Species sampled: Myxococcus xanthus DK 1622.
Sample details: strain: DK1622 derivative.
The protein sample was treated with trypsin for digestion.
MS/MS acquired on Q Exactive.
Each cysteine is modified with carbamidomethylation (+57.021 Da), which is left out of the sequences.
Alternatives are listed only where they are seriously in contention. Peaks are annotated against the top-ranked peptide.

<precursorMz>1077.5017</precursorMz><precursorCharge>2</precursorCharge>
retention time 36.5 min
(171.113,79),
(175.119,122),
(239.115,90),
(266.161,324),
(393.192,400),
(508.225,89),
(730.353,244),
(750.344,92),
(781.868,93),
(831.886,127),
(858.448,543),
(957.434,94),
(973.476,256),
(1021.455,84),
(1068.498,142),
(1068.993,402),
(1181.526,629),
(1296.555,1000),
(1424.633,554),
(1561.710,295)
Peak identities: y1 +R = 175.119; y3 +MS = 393.192; y4 +D = 508.225; y6 +IE = 750.344; y10 = 1181.526; y11 +D = 1296.555; y13 +HK = 1561.710; y14(2+) +T = 831.886; b2 +LG = 171.113; b7 = 730.353; b8 +K = 858.448; b9 +D = 973.476; parent-H2O(2+) = 1068.498; parent-NH3(2+) = 1068.993; internal TH = 239.115; internal HK = 266.161
Candidates: {"LGASYTHKDMNSVIEDMSR": "99%"}
Modifications: none
Elemental formula: C89H144N26O32S2
Mass error: +0.3 ppm
Intensity explained: 85%
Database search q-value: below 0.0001
Residues whose order the peaks leave open: L1-G2, A3-Y5, M10-V13, I14-E15, M17-S18